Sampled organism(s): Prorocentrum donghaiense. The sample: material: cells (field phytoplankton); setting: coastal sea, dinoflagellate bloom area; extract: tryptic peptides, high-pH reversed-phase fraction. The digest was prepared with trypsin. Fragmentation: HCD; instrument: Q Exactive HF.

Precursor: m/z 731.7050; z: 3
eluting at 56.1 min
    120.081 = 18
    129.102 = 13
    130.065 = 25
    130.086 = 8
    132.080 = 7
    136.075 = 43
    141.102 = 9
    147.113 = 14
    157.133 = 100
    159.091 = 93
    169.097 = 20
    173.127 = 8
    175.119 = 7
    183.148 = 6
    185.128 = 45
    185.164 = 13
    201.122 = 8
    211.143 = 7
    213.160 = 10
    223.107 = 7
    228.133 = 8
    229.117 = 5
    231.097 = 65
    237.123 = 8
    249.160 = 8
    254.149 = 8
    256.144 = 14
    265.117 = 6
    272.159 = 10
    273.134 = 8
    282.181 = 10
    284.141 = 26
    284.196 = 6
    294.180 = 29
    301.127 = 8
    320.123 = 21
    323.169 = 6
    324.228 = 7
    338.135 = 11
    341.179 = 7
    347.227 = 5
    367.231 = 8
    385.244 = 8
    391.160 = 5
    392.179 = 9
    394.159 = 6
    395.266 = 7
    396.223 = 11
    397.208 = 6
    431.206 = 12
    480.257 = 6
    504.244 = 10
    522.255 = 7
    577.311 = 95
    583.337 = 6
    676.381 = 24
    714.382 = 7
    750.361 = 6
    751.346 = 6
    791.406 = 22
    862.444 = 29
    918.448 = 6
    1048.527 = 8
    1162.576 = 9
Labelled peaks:
120.081  imm. F
129.102  y1-H2O+
130.086  y1-NH3+
136.075  imm. Y
141.102  internal PA-CO
147.113  y1+
157.133  a2+
159.091  imm. W
169.097  internal PA
173.127  internal IS-CO
185.128  b2+
201.122  internal IS
228.133  internal LN
229.117  internal ID
254.149  b3-H2O+
256.144  internal PW-CO
272.159  b3+
273.134  internal NW-CO
282.181  internal PAL
284.141  internal PW
294.180  y2+
301.127  internal NW
320.123  internal SSY-H2O
338.135  internal SSY
341.179  b4-H2O+
392.179  internal YID
396.223  internal PALN
397.208  internal IDPA
431.206  internal PWF
480.257  y3+
504.244  b5-H2O+
522.255  b5+
577.311  y4+
676.381  y5+
750.361  b7+
791.406  y6+
862.444  y7+
918.448  b9+
1048.527  y8+
1162.576  y9+
Putative IDs:
1) AISSYIDPALNWADVPWFK (high, 99%)
Chemical formula: C106H149N23O28 | Calculated mass: 2192.0942 Da | Precursor error: -0.5 ppm | From protein: Uncharacterized protein (PCOR1329_LOCUS34230, A0ABN9T029) | Residues: 323-341 | Order not fixed by the main ion series: A1-I2, S4-Y5, I6-D7, P8-A9